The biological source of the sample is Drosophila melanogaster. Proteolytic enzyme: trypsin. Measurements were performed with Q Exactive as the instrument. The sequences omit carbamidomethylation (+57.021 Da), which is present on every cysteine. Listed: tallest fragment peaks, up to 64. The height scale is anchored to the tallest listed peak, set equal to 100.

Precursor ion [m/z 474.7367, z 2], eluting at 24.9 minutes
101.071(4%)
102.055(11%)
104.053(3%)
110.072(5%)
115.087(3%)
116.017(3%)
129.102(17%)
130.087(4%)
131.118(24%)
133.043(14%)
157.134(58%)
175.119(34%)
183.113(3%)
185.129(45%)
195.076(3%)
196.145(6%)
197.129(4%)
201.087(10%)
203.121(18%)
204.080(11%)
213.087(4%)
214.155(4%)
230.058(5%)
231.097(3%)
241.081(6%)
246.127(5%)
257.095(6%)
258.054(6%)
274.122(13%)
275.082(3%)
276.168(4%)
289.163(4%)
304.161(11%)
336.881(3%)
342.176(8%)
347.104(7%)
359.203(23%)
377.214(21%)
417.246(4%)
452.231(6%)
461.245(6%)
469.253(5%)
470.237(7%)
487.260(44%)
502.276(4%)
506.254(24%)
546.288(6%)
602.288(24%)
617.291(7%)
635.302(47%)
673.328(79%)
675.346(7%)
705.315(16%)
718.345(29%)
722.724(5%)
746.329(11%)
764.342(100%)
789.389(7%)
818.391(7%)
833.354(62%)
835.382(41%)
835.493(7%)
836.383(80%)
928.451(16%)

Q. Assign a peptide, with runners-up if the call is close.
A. LAEEETTR
Probability: 0.99

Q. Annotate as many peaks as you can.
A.
175.12: y1
276.17: y2
377.21: y3
506.25: y4
635.30: y5
764.34: y6
835.38: y7
185.13: b2
359.20: y3-H2O
617.29: y5-H2O
746.33: y6-H2O
157.13: a2
102.06: Imm-E